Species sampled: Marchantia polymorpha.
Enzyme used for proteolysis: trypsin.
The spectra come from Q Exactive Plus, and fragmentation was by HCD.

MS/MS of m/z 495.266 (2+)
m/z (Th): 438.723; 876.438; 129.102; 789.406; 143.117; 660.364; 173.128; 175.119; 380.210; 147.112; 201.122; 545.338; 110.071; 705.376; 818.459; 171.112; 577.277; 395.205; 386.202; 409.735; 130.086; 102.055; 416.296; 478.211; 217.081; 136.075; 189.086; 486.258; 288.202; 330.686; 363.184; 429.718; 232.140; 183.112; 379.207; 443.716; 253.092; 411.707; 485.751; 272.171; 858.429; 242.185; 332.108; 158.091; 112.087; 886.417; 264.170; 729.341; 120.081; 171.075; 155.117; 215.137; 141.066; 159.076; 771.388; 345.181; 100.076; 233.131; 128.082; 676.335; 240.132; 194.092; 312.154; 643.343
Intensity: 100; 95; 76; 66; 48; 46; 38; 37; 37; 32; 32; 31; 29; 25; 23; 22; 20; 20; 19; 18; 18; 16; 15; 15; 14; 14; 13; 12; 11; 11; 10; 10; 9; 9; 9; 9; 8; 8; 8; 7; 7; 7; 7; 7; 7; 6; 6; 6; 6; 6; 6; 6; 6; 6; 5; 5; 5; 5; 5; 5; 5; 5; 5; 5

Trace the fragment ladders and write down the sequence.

The 2+ precursor at m/z 495.266 corresponds to a neutral mass of 988.517 Da.

y ions read from the C-terminal end; the starting point is water plus a proton (19.018):
y1 175.119: +156.101 = R
y2 288.202: +113.083 = L/I
y3 416.296: +128.094 = K
y4 545.338: +129.042 = E
y5 660.364: +115.026 = D
y6 789.406: +129.042 = E
y7 876.438: +87.032 = S
From the final y ion to the whole peptide (MH+): 113.09 = L/I

This spectrum was matched to LSEDEKIR, which has a computed mass of 988.519 Da. The ladders do not distinguish L from I.

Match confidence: confident
Peak labels:
102.055,E immonium
112.087,R-NH3 immonium
158.091,y1-NH3
173.128,a2
175.119,y1
183.112,b2-H2O
189.086,internal SE-CO
201.122,b2
217.081,internal SE
242.185,internal KI
264.170,y4-H2O²⁺
288.202,y2
312.154,b3-H2O
330.686,y5²⁺
332.108,internal SED
386.202,y6-H2O²⁺
395.205,y6²⁺
416.296,y3
429.718,y7-H2O²⁺
438.723,y7²⁺
486.258,prec-H2O²⁺
545.338,y4
643.343,y5-NH3
660.364,y5
789.406,y6
858.429,y7-H2O
876.438,y7